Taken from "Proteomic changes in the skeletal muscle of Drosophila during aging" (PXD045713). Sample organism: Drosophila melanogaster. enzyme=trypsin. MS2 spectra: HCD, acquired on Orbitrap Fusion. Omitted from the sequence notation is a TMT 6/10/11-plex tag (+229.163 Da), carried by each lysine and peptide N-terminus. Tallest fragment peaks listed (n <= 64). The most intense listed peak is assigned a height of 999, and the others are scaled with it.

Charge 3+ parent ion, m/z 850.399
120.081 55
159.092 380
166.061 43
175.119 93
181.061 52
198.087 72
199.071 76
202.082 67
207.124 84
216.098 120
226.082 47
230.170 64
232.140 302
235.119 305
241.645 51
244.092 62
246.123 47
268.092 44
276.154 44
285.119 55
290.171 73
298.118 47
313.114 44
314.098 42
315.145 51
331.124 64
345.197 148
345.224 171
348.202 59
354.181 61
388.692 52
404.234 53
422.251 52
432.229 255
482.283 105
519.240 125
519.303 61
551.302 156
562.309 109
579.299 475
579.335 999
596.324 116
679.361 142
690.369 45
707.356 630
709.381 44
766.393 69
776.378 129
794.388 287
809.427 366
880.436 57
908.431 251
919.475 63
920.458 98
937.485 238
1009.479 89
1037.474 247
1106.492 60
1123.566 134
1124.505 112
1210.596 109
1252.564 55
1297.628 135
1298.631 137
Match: DSFQSNESQSSWQTEPHIGR, 99%
Monoisotopic mass: 2548.1781 Da
Explained intensity: 89%
Bonds covered: 18 of 19
Assigned peaks:
  579.335 y5
  707.356 b4
  579.299 b3
  159.092 imm W
  809.427 y7
  235.119 int(PH)
  232.140 y2
  794.388 b5
  432.229 b2
  908.431 b6
  1037.474 b7
  937.485 y8
  345.224 y3
  551.302 a3
  345.197 b1
  679.361 a4
  1298.631 y11 iso1
  1297.628 y11
  1123.566 y9
  776.378 b5-H2O
  216.098 int(QS)
  1124.505 b8
  562.309 y5-NH3
  1210.596 y10
  482.283 y4
  920.458 y8-NH3
  175.119 y1
  1009.479 a7
  207.124 int(PH-CO)
  290.171 y5 2+
  198.087 int(QS-H2O)
  766.393 a5
  202.082 int(SN)
  331.124 int(SNE)
  230.170 whole tag
  919.475 y8-H2O
  244.092 int(NE)
  1106.492 b8-H2O
  348.202 int(PHI)
  880.436 a6
  120.081 imm F
  1252.564 b9
  404.234 a2
  241.645 y4 2+
  315.145 int(WQ)
  226.082 int(NE-H2O)
  690.369 y6-H2O
  313.114 int(SNE-H2O)